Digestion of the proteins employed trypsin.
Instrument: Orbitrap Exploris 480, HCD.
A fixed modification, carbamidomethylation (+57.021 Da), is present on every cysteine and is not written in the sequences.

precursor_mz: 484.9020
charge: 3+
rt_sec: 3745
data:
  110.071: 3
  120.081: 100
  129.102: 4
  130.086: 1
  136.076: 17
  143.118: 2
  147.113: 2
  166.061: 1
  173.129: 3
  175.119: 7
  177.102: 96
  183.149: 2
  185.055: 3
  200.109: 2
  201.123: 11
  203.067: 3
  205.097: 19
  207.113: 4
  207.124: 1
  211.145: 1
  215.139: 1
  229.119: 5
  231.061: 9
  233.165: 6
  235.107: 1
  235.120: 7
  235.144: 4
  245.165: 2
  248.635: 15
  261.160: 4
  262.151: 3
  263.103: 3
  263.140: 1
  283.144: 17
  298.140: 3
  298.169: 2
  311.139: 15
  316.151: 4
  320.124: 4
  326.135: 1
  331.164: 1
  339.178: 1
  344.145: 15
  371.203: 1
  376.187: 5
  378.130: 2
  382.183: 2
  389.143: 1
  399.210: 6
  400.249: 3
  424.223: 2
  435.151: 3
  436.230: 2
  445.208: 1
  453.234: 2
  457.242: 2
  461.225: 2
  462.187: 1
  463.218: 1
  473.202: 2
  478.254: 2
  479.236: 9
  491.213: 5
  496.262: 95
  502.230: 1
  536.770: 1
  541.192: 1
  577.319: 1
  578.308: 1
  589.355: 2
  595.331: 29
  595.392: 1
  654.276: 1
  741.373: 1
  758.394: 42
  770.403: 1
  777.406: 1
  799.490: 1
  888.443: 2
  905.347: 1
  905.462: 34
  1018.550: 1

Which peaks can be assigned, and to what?
175.119 is y1 | 262.151 is y2 | 399.210 is y3 | 200.109 is y3++ | 496.262 is y4 | 248.635 is y4++ | 595.331 is y5 | 298.169 is y5++ | 758.394 is y6 | 905.462 is y7 | 453.234 is y7++ | 1018.550 is y8 | 205.097 is b2 | 320.124 is b3 | 435.151 is b4 | 382.183 is y3-NH3 | 478.254 is y4-H2O | 577.319 is y5-H2O | 578.308 is y5-NH3 | 741.373 is y6-NH3 | 888.443 is y7-NH3 | 177.102 is a2 | 201.123 is DI-CO internal | 203.067 is DD-CO internal | 207.124 is PH-CO internal | 229.119 is DI internal | 231.061 is DD internal | 233.165 is IF-CO internal | 235.107 is FD-CO internal | 235.120 is PH internal | 235.144 is YV-CO internal | 261.160 is IF internal | 263.103 is FD internal | 263.140 is YV internal | 283.144 is FY-CO internal | 311.139 is FY internal | 344.145 is DDI internal | 376.187 is DIF internal | 378.130 is FDD internal | 424.223 is IFY internal | 491.213 is FDDI internal | 110.071 is Imm-H | 120.081 is Imm-F | 136.076 is Imm-Y

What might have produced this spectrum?
GFDDIFYVPHSR
Reliability: near certain
Next best: nothing close

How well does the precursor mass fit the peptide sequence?
m/z (calc) = 484.9017; error = +0.6 ppm.